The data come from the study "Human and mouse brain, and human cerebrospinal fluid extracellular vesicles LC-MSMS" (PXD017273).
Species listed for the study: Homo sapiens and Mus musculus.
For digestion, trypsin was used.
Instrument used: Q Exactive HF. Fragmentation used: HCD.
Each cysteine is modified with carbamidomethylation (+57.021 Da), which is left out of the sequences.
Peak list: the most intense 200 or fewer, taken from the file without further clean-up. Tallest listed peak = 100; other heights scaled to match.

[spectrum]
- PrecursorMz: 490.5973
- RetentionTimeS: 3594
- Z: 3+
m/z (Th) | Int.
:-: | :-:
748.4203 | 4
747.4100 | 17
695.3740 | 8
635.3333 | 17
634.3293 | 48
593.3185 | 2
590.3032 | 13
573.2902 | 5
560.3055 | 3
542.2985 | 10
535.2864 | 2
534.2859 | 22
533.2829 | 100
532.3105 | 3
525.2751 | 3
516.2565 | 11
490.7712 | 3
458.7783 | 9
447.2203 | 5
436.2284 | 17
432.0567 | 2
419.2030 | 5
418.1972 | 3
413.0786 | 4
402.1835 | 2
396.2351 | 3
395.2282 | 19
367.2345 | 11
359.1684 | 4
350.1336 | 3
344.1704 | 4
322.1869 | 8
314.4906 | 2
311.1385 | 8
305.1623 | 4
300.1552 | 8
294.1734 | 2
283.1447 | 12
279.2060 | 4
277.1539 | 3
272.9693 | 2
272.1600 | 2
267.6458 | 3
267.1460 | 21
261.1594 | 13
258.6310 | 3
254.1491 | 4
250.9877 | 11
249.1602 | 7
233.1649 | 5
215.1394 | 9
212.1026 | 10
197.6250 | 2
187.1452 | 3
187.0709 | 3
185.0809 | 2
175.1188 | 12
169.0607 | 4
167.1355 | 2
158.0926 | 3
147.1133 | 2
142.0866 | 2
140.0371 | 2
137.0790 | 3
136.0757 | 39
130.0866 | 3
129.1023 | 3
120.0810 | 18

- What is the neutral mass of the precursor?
  Computed: 1468.770 Da. Method: (m/z − 1.00728) × 3.

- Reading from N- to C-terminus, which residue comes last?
  Arginine, symbol R.

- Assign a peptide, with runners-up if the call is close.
  EGILFYITPNFR, 99%

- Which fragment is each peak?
  175.1188 (y1+), 322.1869 (y2+), 436.2284 (y3+), 533.2829 (y4+), 267.1460 (y4++), 634.3293 (y5+), 747.4100 (y6+), 187.0709 (b2+), 300.1552 (b3+), 560.3055 (b5+), 158.0926 (y1-NH3+), 305.1623 (y2-NH3+), 419.2030 (y3-NH3+), 516.2565 (y4-NH3+), 258.6310 (y4-NH3++), 169.0607 (b2-H2O+), 395.2282 (b4-H2O+), 542.2985 (b5-H2O+), 272.1600 (a3+), 532.3105 (a5+), 187.1452 (int IT-CO), 212.1026 (int PN), 215.1394 (int IT), 233.1649 (int LF-CO), 249.1602 (int YI-CO), 261.1594 (int LF), 277.1539 (int YI), 283.1447 (int FY-CO), 311.1385 (int FY), 359.1684 (int PNF), 120.0810 (imm F), 136.0757 (imm Y), 137.0790 (imm Y iso1), 267.6458 (y4++ iso1), 396.2351 (b4-H2O+ iso1), 534.2859 (y4+ iso1), 535.2864 (y4+ iso2), 635.3333 (y5+ iso1), 748.4203 (y6+ iso1)

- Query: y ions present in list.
  y1, y2, y3, y4, y5 and y6.

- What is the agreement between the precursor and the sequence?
  The mass error is -0.9 ppm, as the calculated m/z is 490.5978.

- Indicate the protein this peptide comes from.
  Sodium- and chloride-dependent GABA transporter 1 (SLC6A1, P30531, Homo sapiens), residues 266 to 277 (not unique: other genes encoding it, 1).